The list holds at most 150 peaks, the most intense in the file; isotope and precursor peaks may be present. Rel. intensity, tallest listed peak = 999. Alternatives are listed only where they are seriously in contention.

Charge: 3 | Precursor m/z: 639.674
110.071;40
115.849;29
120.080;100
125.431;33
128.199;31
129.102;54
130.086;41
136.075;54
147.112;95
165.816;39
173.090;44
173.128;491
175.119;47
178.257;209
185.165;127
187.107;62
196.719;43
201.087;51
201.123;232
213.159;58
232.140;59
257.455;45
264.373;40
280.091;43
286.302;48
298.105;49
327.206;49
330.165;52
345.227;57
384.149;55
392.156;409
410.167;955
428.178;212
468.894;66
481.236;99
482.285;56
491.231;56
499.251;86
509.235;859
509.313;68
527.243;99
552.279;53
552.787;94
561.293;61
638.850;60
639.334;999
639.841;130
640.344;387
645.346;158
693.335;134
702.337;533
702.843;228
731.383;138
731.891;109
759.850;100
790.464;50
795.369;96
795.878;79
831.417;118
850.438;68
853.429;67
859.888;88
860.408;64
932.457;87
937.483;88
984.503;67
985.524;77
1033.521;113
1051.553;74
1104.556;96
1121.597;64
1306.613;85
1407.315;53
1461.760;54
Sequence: VINEPTAAALSFGIDDKR - good, 90%
PTMs: none
Formula: C84H137N23O28
Order not shown by the fragments: V1-I2, P5-A8, A9-L10, F12-K17
Fragment matches:
m/z 120.08: Imm-F
m/z 175.12: y1
m/z 185.17: a2
m/z 213.16: b2
m/z 327.21: b3
m/z 552.79: y10-NH3^2
m/z 561.29: y10^2
m/z 731.38: y14^2
m/z 731.89: y14^2+i
m/z 850.44: y7
m/z 937.48: y8
m/z 1033.52: y9-NH3
m/z 1104.56: y10-NH3
m/z 1121.60: y10
m/z 1461.76: y14

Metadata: Sample conditions: organism: Saccharomyces cerevisiae. Enzyme: trypsin. How were the ions fragmented? By HCD.